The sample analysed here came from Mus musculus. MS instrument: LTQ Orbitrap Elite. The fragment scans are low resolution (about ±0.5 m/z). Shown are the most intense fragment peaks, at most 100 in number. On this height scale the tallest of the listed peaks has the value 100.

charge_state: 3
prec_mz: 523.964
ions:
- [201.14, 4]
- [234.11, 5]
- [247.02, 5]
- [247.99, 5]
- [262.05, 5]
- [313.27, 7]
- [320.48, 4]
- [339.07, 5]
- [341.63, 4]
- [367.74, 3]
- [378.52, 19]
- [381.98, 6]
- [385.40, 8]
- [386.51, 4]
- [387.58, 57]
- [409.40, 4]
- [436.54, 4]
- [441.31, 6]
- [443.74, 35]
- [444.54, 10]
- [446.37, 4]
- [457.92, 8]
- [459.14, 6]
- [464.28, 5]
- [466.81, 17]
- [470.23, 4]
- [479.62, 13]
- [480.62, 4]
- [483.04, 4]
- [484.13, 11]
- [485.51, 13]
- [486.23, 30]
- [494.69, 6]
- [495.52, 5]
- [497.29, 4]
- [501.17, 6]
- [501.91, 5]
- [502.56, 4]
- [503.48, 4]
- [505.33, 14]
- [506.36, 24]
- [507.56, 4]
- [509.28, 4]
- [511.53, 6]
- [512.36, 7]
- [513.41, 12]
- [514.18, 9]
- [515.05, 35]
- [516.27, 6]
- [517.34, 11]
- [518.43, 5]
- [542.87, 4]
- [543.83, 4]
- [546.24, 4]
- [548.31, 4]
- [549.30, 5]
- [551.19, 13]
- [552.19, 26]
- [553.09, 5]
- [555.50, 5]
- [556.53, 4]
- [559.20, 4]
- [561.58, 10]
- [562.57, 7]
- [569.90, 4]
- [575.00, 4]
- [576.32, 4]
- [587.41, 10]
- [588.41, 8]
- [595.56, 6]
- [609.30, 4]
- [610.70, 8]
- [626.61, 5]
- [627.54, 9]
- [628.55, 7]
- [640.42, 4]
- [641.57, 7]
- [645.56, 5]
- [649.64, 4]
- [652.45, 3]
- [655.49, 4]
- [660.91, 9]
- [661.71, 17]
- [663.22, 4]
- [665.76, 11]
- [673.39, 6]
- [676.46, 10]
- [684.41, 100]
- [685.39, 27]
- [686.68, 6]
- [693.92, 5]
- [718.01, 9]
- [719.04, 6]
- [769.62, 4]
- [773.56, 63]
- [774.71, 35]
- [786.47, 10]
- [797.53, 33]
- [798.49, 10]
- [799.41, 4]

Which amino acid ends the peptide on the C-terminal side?
Residue: lysine (K).

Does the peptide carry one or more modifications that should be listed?
Yes - carbamidomethylation on C10.

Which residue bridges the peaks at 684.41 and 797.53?
Delta = 113.12; match: leucine or isoleucine (L/I) (residue mass 113.08).

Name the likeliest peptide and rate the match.
DRVLAELPQC(cam)LKK
P(correct): 0.98

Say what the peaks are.
387.58: y6(2+), 443.74: y7(2+), 548.31: y4, 676.46: y5, 684.41: b6, 685.39: b6 isotope, 773.56: y6, 774.71: y6 isotope, 797.53: b7, 798.49: b7 isotope

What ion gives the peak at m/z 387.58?
mz=387.58; ion=y6(2+); description=the last 6 residues (PQCLKK), charge 2+

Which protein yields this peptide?
Ras-related protein Rab-34 (Rab34, Q64008), residues 10 to 22.

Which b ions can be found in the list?
b6 and b7.

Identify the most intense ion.
The signal at m/z 684.41 is annotated b6: the first 6 residues (DRVLAE), charge 1+.